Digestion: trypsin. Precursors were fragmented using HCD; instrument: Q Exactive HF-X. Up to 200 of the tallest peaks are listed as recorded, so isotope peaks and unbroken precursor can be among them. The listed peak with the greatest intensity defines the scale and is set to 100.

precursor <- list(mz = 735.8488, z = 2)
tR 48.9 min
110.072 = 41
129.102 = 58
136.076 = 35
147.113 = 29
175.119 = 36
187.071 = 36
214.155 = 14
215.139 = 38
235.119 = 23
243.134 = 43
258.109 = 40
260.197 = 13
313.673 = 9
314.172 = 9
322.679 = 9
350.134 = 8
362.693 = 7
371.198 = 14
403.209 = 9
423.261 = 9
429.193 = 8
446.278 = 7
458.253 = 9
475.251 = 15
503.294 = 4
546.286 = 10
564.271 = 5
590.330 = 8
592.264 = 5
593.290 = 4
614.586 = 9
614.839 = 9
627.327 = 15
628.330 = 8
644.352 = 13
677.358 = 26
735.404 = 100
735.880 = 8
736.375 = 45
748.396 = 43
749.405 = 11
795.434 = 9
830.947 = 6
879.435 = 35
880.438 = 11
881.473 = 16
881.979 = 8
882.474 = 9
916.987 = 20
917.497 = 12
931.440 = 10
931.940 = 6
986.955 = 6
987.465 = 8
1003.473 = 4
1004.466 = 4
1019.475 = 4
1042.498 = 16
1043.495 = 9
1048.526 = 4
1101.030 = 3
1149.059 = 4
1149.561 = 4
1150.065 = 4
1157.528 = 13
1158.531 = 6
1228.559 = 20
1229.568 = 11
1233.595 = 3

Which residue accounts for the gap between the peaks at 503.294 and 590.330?
That is a gap of 87.036, so it matches serine (S) (residue mass 87.032).

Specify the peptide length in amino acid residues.
A total of 13 residues.

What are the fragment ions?
175.119  y1
503.294  y4
590.330  y5
677.358  y6
748.396  y7
879.435  y8
1042.498  y9
1157.528  y10
1228.559  y11
243.134  b2
314.172  b3
429.193  b4
592.264  b5
215.139  a2
564.271  a5
187.071  int AD
350.134  int ADY
136.076  imm Y
749.405  y7 13C
880.438  y8 13C
1043.495  y9 13C
1158.531  y10 13C
1229.568  y11 13C

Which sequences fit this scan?
LEADYMASSSQLR, almost certain, 99%

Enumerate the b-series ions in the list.
b2, b3, b4 and b5.

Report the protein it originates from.
Structural maintenance of chromosomes protein 5 (Smc5, Q8CG46), residues 784 to 796.

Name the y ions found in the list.
y1, y4, y5, y6, y7, y8, y9, y10 and y11.